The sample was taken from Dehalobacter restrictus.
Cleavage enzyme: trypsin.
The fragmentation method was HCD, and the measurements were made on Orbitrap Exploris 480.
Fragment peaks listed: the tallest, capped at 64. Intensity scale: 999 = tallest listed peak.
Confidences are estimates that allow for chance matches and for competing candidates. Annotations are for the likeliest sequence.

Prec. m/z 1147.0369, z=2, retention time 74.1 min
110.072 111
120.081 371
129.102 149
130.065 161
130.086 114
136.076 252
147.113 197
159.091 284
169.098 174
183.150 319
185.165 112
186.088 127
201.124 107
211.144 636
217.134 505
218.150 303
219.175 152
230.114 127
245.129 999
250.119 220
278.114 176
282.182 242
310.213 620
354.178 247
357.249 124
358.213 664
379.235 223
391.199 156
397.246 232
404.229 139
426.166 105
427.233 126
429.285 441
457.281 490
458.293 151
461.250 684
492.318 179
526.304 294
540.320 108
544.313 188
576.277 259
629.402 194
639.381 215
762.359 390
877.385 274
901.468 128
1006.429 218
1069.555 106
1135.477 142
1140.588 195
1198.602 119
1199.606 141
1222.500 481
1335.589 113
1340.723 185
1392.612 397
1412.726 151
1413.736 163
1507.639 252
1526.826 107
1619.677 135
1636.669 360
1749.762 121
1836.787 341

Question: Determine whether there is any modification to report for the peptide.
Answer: No modification to report.

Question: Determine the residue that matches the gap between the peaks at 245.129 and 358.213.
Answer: That is a gap of 113.084, so it matches leucine or isoleucine (L/I) (residue mass 113.084).

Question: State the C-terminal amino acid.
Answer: Lysine [K].

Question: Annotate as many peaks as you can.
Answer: 147.113: y1 +K; 218.150: y2 +A; 404.229: y3 +W; 461.250: y4 +G; 576.277: y5 +D; 762.359: y6 +W; 877.385: y7 +D; 1006.429: y8 +E; 1135.477: y9 +E; 1222.500: y10 +S; 1335.589: y11 +L; 1392.612: y12 +G; 1507.639: y13 +D; 1636.669: y14 +E; 1749.762: y15 +I; 1836.787: y16 +S; 245.129: b2 +FP; 358.213: b3 +I; 457.281: b4 +V; 544.313: b5 +S; 901.468: b8 +IED; 129.102: y1-H2O; 130.086: y1-NH3; 201.124: y2-NH3; 526.304: b5-H2O; 639.381: b6-H2O; 1140.588: b11-H2O; 217.134: a2; 429.285: a4; 183.150: internal PI-CO; 211.144: internal PI; 310.213: internal PIV; 397.246: internal PIVS; 120.081: Imm-F; 159.091: Imm-W

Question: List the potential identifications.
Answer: {"FPIVSIEDGLSEEDWDGWAK": 0.99}

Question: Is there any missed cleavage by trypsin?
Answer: No.

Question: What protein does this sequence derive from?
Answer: Enolase (eno, A0A857DMN4), residues 279 to 298.

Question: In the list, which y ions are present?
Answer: y1, y2, y3, y4, y5, y6, y7, y8, y9, y10, y11, y12, y13, y14, y15 and y16.

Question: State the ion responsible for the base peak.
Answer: The peak at m/z 245.129 is assigned to b2, which represents the first 2 residues (FP), charge 1+.